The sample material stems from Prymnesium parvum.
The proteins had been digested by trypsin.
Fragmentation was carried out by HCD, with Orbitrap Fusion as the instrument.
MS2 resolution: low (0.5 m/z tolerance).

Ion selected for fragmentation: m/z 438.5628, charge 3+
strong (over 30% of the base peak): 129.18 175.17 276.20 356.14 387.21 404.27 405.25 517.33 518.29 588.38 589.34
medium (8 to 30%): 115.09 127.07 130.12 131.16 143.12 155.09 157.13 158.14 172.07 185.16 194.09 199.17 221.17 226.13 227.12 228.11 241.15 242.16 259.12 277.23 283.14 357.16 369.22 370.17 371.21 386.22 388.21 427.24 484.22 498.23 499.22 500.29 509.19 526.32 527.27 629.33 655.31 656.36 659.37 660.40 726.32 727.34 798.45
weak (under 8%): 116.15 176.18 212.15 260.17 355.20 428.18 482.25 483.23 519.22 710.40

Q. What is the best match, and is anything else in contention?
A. GNKPEEAALQTR
Confidence: 0.99

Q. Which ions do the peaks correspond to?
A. 155.09 b2-NH3; 157.13 y1-H2O; 172.07 b2; 175.17 y1; 199.17 b4^2; 259.12 y2-NH3 or y4^2; 276.20 y2; 283.14 b3-NH3; 369.22 a4; 387.21 y3-NH3; 404.27 y3; 500.29 y4-NH3; 517.33 y4; 526.32 b5; 588.38 y5; 655.31 b6; 659.37 y6; 726.32 b7